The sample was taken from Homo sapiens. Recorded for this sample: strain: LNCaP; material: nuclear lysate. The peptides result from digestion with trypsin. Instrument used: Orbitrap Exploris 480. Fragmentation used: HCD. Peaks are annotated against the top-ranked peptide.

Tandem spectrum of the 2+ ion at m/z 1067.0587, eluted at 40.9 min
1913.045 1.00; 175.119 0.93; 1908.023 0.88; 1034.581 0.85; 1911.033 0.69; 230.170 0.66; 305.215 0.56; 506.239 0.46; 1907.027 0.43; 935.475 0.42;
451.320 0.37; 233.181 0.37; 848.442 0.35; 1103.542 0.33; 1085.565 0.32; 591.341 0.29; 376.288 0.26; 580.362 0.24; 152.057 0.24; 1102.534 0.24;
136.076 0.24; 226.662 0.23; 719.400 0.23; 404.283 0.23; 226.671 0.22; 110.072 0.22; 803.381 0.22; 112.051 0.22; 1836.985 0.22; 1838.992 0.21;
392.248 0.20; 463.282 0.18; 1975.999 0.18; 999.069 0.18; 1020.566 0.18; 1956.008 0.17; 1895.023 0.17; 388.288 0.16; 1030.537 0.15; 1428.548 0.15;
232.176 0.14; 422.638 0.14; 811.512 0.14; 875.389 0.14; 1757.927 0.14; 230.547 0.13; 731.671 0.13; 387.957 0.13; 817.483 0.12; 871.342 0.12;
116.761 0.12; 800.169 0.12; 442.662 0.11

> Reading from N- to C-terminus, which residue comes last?
K = lysine.

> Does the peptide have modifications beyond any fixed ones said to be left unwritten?
The answer is yes: a TMTpro tag on the N-terminus and a TMTpro tag on K13.

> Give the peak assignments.
y1 +K(tmtpro) 451.320, y2 +E 580.362, y6 1085.565, b1 +(tmtpro)-S 392.248, b2 +A 463.282, b3 +Q 591.341, b4 +Q 719.400, b5 +E 848.442, b6 +S 935.475, imm. Y 136.076, intact tag 305.215

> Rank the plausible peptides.
(tmtpro)-SAQQESLPYNMEK(tmtpro)
How sure: 99%